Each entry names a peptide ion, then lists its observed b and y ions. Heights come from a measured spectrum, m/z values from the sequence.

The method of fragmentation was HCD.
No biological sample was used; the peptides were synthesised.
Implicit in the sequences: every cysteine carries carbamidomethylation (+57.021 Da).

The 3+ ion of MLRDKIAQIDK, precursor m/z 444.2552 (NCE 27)
147.113 ... 34 [y1]; 245.132 ... 4 [b2]
262.140 ... 28 [y2]; 287.663 ... 6 [y5(2+)]
322.681 ... 12 [b5(2+)]; 344.205 ... 10 [y6(2+)]
375.224 ... 30 [y3]; 379.223 ... 62 [b6(2+)]
408.253 ... 5 [y7(2+)]; 414.742 ... 18 [b7(2+)]
465.766 ... 2 [y8(2+)]; 478.771 ... 9 [b8(2+)]
503.282 ... 21 [y4]; 516.260 ... 14 [b4]
535.313 ... 13 [b9(2+)]; 543.817 ... 13 [y9(2+)]
574.320 ... 100 [y5]; 592.826 ... 51 [b10(2+)]
600.359 ... 41 [y10(2+)]; 644.355 ... 64 [b5]
687.404 ... 13 [y6]; 757.439 ... 9 [b6]
828.476 ... 4 [b7]; 956.535 ... 2 [b8]

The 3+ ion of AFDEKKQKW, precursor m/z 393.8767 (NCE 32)
205.097 ... 74 [y1]; 219.113 ... 17 [b2]
333.192 ... 61 [y2]; 359.224 ... 35 [y5(2+)]
423.745 ... 52 [y6(2+)]; 461.251 ... 21 [y3]
481.259 ... 100 [y7(2+)]; 554.793 ... 42 [y8(2+)]
589.346 ... 65 [y4]; 717.441 ... 36 [y5]
846.483 ... 15 [y6]; 961.510 ... 14 [y7]

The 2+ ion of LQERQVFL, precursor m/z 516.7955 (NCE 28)
132.102 ... 16 [y1]; 242.150 ... 14 [b2]
279.170 ... 44 [y2]; 328.180 ... 12 [b5(2+)]
371.193 ... 1 [b3]; 377.714 ... 21 [b6(2+)]
451.248 ... 11 [b7(2+)]; 460.253 ... 3 [y7(2+)]
527.294 ... 4 [b4]; 655.352 ... 20 [b5]
662.398 ... 6 [y5]; 754.421 ... 100 [b6]
791.441 ... 43 [y6]; 901.489 ... 31 [b7]
919.500 ... 12 [y7]

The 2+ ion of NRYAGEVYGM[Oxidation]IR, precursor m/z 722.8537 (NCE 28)
175.119 ... 100 [y1]; 271.151 ... 91 [b2]
288.203 ... 17 [y2]; 434.215 ... 17 [b3]
492.260 ... 13 [y4]; 506.250 ... 9 [y9(2+)]
655.323 ... 37 [y5]; 754.392 ... 62 [y6]
790.384 ... 55 [b7]; 940.456 ... 42 [y8]
953.448 ... 39 [b8]; 1010.469 ... 18 [b9]
1011.493 ... 56 [y9]; 1174.556 ... 68 [y10]
1270.589 ... 19 [b11]

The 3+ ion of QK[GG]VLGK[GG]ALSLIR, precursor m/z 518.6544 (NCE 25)
175.119 ... 10 [y1]; 288.203 ... 9 [y2]
301.205 ... 4 [y5(2+)]; 371.204 ... 19 [b2]
401.287 ... 17 [y3]; 441.761 ... 17 [b6(2+)]
457.793 ... 16 [y7(2+)]; 470.272 ... 6 [b3]
477.280 ... 17 [b7(2+)]; 486.303 ... 20 [y8(2+)]
488.319 ... 100 [y4]; 533.822 ... 16 [b8(2+)]
542.846 ... 8 [y9(2+)]; 577.338 ... 3 [b9(2+)]
583.356 ... 11 [b4]; 592.380 ... 10 [y10(2+)]
601.403 ... 93 [y5]; 633.880 ... 2 [b10(2+)]
640.378 ... 18 [b5]; 672.440 ... 83 [y6]
713.449 ... 3 [y11(2+)]; 882.516 ... 2 [b6]
953.553 ... 3 [b7]; 971.600 ... 1 [y8]

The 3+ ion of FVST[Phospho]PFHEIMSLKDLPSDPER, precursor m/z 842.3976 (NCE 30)
175.119 ... 10 [y1]; 247.144 ... 36 [b2]
334.176 ... 5 [b3]; 350.667 ... 7 [y6(2+)]
401.214 ... 100 [y3]; 528.770 ... 16 [y9(2+)]
603.273 ... 24 [y5]; 628.828 ... 5 [y11(2+)]
700.326 ... 79 [y6]; 750.890 ... 5 [y13(2+)]
813.410 ... 24 [y7]; 815.411 ... 16 [y14(2+)]
856.891 ... 19 [b14(2+)]; 883.941 ... 17 [y15(2+)]
913.433 ... 18 [b15(2+)]; 928.437 ... 44 [y8]
957.475 ... 5 [y16(2+)]; 1005.476 ... 11 [b17(2+)]
1006.001 ... 51 [y17(2+)]; 1056.532 ... 11 [y9]
1062.989 ... 21 [b18(2+)]; 1138.497 ... 6 [b9]
1140.024 ... 20 [y19(2+)]

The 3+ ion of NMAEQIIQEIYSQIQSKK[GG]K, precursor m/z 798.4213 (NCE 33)
147.113 ... 4 [y1]; 246.091 ... 87 [b2]
317.128 ... 51 [b3]; 389.251 ... 26 [y2]
446.170 ... 18 [b4]; 530.809 ... 5 [y8(2+)]
574.229 ... 12 [b5]; 604.378 ... 28 [y4]
612.341 ... 20 [y9(2+)]; 668.883 ... 13 [y10(2+)]
687.313 ... 13 [b6]; 732.436 ... 26 [y5]
733.404 ... 33 [y11(2+)]; 797.433 ... 47 [y12(2+)]
845.520 ... 24 [y6]; 853.975 ... 100 [y13(2+)]
910.517 ... 49 [y14(2+)]; 973.579 ... 15 [y7]
974.547 ... 41 [y15(2+)]; 1039.068 ... 44 [y16(2+)]
1060.611 ... 46 [y8]; 1074.587 ... 85 [y17(2+)]
1223.674 ... 60 [y9]; 1336.758 ... 23 [y10]
1465.801 ... 29 [y11]; 1593.859 ... 16 [y12]
1706.944 ... 9 [y13]

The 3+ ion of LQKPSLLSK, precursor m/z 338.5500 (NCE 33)
147.113 ... 40 [y1]; 174.118 ... 1 [y3(2+)]
234.145 ... 87 [y2]; 242.150 ... 10 [b2]
322.703 ... 15 [y6(2+)]; 347.229 ... 47 [y3]
370.245 ... 1 [b3]; 386.750 ... 4 [y7(2+)]
460.313 ... 17 [y4]; 547.345 ... 26 [y5]
554.330 ... 3 [b5]; 644.398 ... 100 [y6]
667.414 ... 2 [b6]; 772.493 ... 3 [y7]

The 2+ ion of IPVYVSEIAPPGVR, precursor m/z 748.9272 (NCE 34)
175.119 ... 14 [y1]; 211.144 ... 58 [b2]
274.187 ... 5 [y2]; 310.213 ... 29 [b3]
331.209 ... 2 [y3]; 428.262 ... 8 [y4]
473.276 ... 23 [b4]; 525.314 ... 75 [y5]
572.344 ... 7 [b5]; 596.352 ... 50 [y6]
659.376 ... 2 [b6]; 692.385 ... 4 [y13(2+)]
709.436 ... 33 [y7]; 788.419 ... 6 [b7]
838.478 ... 21 [y8]; 901.503 ... 2 [b8]
925.510 ... 100 [y9]; 1024.579 ... 50 [y10]
1187.642 ... 59 [y11]; 1286.710 ... 25 [y12]
1383.763 ... 7 [y13]

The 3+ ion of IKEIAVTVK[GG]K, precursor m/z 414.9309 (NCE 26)
147.113 ... 5 [y1]; 242.186 ... 6 [b2]
244.663 ... 3 [y3(2+)]; 278.179 ... 2 [b5(2+)]
295.187 ... 15 [y4(2+)]; 327.713 ... 2 [b6(2+)]
344.721 ... 5 [y5(2+)]; 371.229 ... 12 [b3]
378.237 ... 4 [b7(2+)]; 389.251 ... 45 [y2]
484.313 ... 6 [b4]; 488.319 ... 41 [y3]
555.350 ... 61 [b5]; 589.367 ... 100 [y4]
654.419 ... 19 [b6]; 688.435 ... 15 [y5]
755.466 ... 5 [b7]; 759.472 ... 5 [y6]

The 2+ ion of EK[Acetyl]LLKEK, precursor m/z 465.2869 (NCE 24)
147.113 ... 27 [y1]; 276.155 ... 23 [y2]
300.155 ... 35 [b2]; 315.713 ... 3 [y5(2+)]
400.766 ... 32 [y6(2+)]; 404.250 ... 41 [y3]
413.239 ... 19 [b3]; 517.334 ... 49 [y4]
526.324 ... 6 [b4]; 630.419 ... 100 [y5]
654.419 ... 2 [b5]; 783.461 ... 23 [b6]
800.524 ... 4 [y6]

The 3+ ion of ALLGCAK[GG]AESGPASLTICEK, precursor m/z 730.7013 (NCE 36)
147.113 ... 14 [y1]; 185.128 ... 83 [b2]
276.155 ... 15 [y2]; 298.213 ... 9 [b3]
355.234 ... 4 [b4]; 436.186 ... 100 [y3]
509.766 ... 11 [y9(2+)]; 515.265 ... 4 [b5]
549.270 ... 47 [y4]; 586.302 ... 4 [b6]
650.318 ... 76 [y5]; 763.402 ... 32 [y6]
850.434 ... 65 [y7]; 921.471 ... 30 [y8]
1018.524 ... 32 [y9]; 1075.545 ... 26 [y10]
1162.577 ... 29 [y11]; 1291.620 ... 17 [y12]
1362.657 ... 23 [y13]; 1604.795 ... 3 [y14]

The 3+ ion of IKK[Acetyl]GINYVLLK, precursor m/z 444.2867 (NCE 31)
147.113 ... 87 [y1]; 242.186 ... 16 [b2]
260.197 ... 82 [y2]; 373.281 ... 100 [y3]
412.292 ... 13 [b3]; 430.255 ... 5 [b7(2+)]
469.313 ... 26 [b4]; 472.349 ... 75 [y4]
479.790 ... 3 [b8(2+)]; 545.337 ... 3 [y9(2+)]
582.397 ... 17 [b5]; 609.384 ... 43 [y10(2+)]
635.413 ... 52 [y5]; 696.440 ... 26 [b6]
749.456 ... 37 [y6]; 859.504 ... 20 [b7]
919.561 ... 14 [y8]; 958.572 ... 19 [b8]
1071.656 ... 5 [b9]; 1089.667 ... 5 [y9]

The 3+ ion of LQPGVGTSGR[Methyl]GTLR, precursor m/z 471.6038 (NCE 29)
242.150 ... 8 [b2]; 459.759 ... 4 [y9(2+)]
509.294 ... 3 [y10(2+)]; 537.804 ... 8 [y11(2+)]
586.331 ... 100 [y12(2+)]